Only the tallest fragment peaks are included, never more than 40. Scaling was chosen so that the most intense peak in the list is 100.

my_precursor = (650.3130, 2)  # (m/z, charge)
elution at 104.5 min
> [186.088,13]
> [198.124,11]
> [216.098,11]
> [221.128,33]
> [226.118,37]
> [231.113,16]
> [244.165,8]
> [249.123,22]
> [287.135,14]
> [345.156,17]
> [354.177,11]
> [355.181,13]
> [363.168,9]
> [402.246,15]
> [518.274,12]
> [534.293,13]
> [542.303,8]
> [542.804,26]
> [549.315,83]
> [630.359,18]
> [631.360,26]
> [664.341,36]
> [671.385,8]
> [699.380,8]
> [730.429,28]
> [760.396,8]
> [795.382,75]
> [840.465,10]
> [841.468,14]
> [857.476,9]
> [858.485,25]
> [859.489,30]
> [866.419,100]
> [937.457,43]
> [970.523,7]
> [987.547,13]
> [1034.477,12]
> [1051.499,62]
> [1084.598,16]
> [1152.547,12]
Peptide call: FTNAAMDGFAVR - very high
Mods: none; Chemical formula: C57H86N16O17S; Mass error: +2.8 ppm; Intensity explained: 60%; Bond coverage: 7 of 11; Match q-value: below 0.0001; Source protein: Molybdopterin molybdenumtransferase (moeA, Q8KCT1); Observed mass: 1298.611 Da
Annotated peaks: 186.088 -> int(NA), 216.098 -> int(TN), 221.128 -> a2, 231.113 -> b2-H2O, 249.123 -> b2, 287.135 -> int(TNA), 345.156 -> b3-H2O, 363.168 -> b3, 549.315 -> y5, 664.341 -> y6, 795.382 -> y7, 866.419 -> y8, 937.457 -> y9, 1034.477 -> y10-NH3, 1051.499 -> y10, 1152.547 -> y11

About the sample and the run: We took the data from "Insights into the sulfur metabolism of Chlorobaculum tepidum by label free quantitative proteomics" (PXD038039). Sample origin: Chlorobaculum tepidum TLS. Sample details: material: whole cell lysate; time: 40 hours post incubation. The protease here was trypsin. Dissociation method: HCD.